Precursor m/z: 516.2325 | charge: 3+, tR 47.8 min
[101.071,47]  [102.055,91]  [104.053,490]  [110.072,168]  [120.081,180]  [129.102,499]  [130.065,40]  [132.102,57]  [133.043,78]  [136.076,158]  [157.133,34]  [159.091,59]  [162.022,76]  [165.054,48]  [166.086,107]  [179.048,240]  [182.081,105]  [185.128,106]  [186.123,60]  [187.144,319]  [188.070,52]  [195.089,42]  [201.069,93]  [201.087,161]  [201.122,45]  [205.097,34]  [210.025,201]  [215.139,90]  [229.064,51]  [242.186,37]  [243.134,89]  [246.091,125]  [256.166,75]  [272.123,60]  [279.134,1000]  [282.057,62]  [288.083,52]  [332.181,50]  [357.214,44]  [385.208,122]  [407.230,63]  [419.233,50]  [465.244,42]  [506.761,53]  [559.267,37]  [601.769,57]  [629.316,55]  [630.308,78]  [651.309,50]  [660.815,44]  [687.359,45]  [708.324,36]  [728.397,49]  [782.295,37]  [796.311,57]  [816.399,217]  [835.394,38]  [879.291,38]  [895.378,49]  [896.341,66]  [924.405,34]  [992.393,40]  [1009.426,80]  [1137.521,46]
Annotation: {"182.08": "y1+", "279.13": "y2+", "407.23": "y3+", "601.77": "y10++", "651.31": "y11++", "708.32": "y12++", "246.09": "b2+", "229.06": "b2-NH3+", "102.06": "immonium E", "104.05": "immonium M", "110.07": "immonium H", "136.08": "immonium Y"}
Possible identities:
1. MNVGHEDDELKPY (almost certain)
Molecular formula: C66H99N17O24S; Precursor error: -0.8 ppm; Share of listed intensity explained: 35%; Cleavages seen: 6 of 12; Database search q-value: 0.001; Protein's organism: Homo sapiens; Residues the ladder does not order: G4-L10

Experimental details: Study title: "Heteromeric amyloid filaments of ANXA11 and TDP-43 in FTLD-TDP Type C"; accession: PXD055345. The sample was obtained from Homo sapiens. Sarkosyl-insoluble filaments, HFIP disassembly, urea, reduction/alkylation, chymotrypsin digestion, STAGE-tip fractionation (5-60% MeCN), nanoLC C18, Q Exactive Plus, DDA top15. Proteins were cut into peptides with chymotrypsin. Data were collected with HCD fragmentation on Q Exactive Plus.